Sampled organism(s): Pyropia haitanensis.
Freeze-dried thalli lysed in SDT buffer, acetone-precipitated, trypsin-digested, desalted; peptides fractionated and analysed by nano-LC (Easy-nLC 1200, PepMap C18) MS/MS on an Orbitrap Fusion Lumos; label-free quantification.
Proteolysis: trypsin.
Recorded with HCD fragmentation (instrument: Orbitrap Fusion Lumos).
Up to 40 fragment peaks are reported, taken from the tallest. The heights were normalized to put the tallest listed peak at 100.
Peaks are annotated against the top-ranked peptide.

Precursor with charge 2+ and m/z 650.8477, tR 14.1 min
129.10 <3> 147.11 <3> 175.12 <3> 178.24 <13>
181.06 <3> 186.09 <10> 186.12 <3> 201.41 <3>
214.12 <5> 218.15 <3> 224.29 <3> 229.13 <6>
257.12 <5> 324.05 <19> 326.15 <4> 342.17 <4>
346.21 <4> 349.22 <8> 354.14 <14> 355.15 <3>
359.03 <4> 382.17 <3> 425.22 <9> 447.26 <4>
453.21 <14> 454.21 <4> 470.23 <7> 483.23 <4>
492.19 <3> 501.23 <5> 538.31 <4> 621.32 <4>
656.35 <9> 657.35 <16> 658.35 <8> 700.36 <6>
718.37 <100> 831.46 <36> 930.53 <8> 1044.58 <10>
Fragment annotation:
147.11,y1
218.15,y2
346.21,y4
447.26,y5
621.32,y7
718.37,y8
831.46,y9
930.53,y10
1044.58,y11
186.09,b3
257.12,b4
470.23,b6
700.36,y8-H2O
354.14,b5-NH3
453.21,b6-NH3
229.13,a4
214.12,int(NV)
501.23,int(PSSTGA)
Putative peptide: GAGANVIPSSTGAAK [0.99]
Precursor error: +2.0 ppm | Cleavages seen: 10 of 14 | Observed mass: 1299.681 Da | Order not fixed by the main ion series: G1-G3, G12-A13